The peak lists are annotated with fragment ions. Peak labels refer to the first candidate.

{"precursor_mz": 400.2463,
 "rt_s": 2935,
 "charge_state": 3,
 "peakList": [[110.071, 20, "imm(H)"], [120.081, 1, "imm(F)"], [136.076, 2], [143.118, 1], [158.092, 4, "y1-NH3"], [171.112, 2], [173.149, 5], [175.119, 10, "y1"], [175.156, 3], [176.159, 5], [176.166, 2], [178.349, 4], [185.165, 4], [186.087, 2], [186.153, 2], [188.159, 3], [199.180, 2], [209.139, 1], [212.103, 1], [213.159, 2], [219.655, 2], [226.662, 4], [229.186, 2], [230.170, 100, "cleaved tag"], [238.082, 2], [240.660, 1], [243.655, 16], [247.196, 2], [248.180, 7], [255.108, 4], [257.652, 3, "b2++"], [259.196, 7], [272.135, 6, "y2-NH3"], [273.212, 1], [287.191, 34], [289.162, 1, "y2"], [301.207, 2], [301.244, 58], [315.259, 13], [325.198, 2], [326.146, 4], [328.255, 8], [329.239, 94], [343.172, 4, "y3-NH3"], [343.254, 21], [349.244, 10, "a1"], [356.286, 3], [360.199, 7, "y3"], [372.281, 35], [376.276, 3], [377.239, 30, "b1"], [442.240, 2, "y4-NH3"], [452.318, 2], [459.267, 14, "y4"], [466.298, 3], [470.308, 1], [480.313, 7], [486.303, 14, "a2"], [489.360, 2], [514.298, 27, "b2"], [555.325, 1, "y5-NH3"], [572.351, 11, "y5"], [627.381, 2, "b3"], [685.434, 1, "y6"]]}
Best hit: (+229.16)-FHILVANR - leaning, 80%; alternatively (+229.16)-FHLLVANR - doubtful, 15%
Neutral mass: 1197.717 Da

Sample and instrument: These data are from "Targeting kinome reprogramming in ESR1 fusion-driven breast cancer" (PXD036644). Species listed for the study: Homo sapiens and Mus musculus. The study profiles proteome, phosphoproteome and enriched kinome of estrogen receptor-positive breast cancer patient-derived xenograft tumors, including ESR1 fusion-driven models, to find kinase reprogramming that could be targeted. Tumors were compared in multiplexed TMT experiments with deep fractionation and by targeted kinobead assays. The proteins were cleaved with trypsin. Acquired on LTQ Orbitrap with HCD.